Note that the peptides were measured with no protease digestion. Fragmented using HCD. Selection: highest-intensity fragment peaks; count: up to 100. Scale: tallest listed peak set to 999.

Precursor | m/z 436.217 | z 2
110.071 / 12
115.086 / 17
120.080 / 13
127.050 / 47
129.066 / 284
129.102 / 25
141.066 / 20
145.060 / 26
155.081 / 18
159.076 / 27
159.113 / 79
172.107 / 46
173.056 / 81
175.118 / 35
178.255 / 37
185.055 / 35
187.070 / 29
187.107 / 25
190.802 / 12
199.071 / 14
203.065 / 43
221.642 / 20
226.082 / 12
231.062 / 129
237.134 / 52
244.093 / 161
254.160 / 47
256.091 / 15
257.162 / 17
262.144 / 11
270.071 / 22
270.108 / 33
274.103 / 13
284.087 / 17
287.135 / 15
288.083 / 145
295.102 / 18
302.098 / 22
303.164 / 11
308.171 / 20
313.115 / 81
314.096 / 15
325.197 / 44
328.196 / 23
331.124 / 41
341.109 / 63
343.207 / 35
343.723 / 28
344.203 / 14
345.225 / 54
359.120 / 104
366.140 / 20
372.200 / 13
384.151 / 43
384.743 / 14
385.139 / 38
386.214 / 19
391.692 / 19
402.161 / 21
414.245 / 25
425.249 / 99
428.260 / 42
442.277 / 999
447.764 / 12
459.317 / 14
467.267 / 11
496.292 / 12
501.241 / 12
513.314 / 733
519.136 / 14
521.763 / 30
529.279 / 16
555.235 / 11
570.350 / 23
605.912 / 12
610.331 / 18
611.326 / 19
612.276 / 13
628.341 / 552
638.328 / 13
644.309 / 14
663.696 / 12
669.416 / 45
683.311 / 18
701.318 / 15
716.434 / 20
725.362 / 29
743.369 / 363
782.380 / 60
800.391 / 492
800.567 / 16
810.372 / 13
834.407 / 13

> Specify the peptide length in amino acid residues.
Residue count: 9.

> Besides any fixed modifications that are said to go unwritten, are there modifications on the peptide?
None to report.

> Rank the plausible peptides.
  AGDDAPRAV 99%

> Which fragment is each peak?
345.225 (y3), 442.277 (y4), 221.642 (y4(2+)), 513.314 (y5), 257.162 (y5(2+)), 628.341 (y6), 743.369 (y7), 800.391 (y8), 129.066 (b2), 244.093 (b3), 359.120 (b4), 683.311 (b7), 328.196 (y3-NH3), 425.249 (y4-NH3), 496.292 (y5-NH3), 610.331 (y6-H2O), 725.362 (y7-H2O), 782.380 (y8-H2O), 391.692 (y8-H2O(2+)), 226.082 (b3-H2O), 341.109 (b4-H2O), 331.124 (a4), 145.060 (int GD-CO), 159.076 (int DA-CO), 173.056 (int GD), 187.070 (int DA), 203.065 (int DD-CO), 231.062 (int DD), 254.160 (int PR), 288.083 (int GDD), 302.098 (int DDA), 325.197 (int APR)

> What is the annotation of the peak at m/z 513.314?
The ion y5 gives the peak at m/z 513.314; it corresponds to the last 5 residues (APRAV), charge 1+.

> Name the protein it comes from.
Actin, cytoplasmic 2 (ACTG1, P63261), residues 22 to 30; number of other genes with the same peptide: 9.

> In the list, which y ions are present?
y3, y4, y5, y6, y7 and y8.

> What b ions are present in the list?
b2, b3, b4 and b7.